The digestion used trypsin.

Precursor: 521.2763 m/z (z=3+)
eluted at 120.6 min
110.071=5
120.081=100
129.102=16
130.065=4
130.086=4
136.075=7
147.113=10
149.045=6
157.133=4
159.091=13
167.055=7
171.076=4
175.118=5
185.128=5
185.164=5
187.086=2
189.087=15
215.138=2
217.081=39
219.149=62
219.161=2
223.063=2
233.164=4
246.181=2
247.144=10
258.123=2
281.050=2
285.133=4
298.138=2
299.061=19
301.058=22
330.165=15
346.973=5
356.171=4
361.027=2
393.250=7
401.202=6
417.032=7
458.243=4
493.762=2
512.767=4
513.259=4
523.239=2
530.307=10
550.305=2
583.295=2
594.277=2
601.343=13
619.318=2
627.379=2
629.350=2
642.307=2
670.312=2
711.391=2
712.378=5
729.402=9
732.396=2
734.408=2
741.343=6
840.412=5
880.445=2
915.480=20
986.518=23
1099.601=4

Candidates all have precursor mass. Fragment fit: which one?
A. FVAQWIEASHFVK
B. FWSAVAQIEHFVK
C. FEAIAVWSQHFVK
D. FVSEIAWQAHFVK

D, that is, FVSEIAWQAHFVK. For the b and y ions, the match counts are 5 for A, 4 for B, 4 for C and 13 for D.

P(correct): 99%
Labelled peaks: 110.071 -> Imm-H, 120.081 -> Imm-F, 129.102 -> y1-H2O, 130.086 -> y1-NH3, 147.113 -> y1, 157.133 -> int IA-CO, 159.091 -> Imm-W, 185.128 -> int IA, 189.087 -> int SE-CO, 217.081 -> int SE, 219.149 -> a2, 246.181 -> y2, 247.144 -> b2, 258.123 -> int AW, 285.133 -> int HF, 330.165 -> int SEI, 356.171 -> int AHF, 393.250 -> y3, 401.202 -> int SEIA, 458.243 -> y7++, 493.762 -> y8++, 523.239 -> int WQAH, 530.307 -> y4, 550.305 -> y9++, 601.343 -> y5, 712.378 -> y6-NH3, 729.402 -> y6, 915.480 -> y7, 986.518 -> y8, 1099.601 -> y9